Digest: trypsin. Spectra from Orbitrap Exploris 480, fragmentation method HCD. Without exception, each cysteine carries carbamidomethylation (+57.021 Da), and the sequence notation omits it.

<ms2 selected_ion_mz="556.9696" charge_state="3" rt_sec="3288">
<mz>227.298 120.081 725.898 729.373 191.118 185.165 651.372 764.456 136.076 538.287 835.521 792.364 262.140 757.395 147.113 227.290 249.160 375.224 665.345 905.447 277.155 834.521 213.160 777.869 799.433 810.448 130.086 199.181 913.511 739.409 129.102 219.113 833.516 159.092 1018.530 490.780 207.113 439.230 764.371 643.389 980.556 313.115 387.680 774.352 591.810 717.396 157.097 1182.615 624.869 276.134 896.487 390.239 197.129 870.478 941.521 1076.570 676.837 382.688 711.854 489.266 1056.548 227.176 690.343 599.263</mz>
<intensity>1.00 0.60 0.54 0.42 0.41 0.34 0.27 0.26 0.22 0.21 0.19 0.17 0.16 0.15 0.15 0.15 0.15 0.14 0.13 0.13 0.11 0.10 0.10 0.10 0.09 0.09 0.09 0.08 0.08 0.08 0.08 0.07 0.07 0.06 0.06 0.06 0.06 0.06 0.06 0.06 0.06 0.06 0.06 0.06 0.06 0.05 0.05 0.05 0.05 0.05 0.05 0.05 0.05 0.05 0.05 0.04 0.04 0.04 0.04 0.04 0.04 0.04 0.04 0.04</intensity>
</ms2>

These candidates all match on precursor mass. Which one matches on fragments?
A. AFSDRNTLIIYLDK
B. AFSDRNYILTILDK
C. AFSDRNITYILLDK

AFSDRNTLIIYLDK, option A.

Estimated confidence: firm
Labelled peaks:
120.081 → imm(F)
129.102 → y1-H2O
130.086 → y1-NH3
136.076 → imm(Y)
147.113 → y1
191.118 → a2
199.181 → int LI-CO
219.113 → b2
227.176 → int LI
249.160 → int IY-CO
262.140 → y2
277.155 → int IY
375.224 → y3
387.680 → b7-H2O 2+
390.239 → int IIY
538.287 → y4
624.869 → y10 2+
651.372 → y5
725.898 → y12 2+
764.371 → a7
764.456 → y6
774.352 → b7-H2O
792.364 → b7
799.433 → y13 2+
905.447 → b8
1018.530 → b9